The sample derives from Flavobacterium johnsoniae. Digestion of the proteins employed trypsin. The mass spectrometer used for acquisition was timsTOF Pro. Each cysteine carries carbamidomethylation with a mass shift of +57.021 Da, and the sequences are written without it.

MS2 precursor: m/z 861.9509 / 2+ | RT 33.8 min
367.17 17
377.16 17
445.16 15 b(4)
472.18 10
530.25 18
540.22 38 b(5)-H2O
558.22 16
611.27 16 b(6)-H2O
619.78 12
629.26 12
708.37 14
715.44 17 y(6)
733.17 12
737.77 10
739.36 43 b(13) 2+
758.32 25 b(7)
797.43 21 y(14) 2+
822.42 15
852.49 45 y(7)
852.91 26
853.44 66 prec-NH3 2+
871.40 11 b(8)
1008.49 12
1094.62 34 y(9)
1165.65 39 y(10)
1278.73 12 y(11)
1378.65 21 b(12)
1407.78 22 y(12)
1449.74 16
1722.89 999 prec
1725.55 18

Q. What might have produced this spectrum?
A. EGEELAELHEQIVVK, high, 99%

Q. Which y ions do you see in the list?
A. y6, y7, y9, y10, y11, y12 and y14.

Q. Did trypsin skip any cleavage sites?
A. None.

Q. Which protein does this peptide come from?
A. Probable transaldolase (tal, A0A1M5ICD8), residues 73 to 87.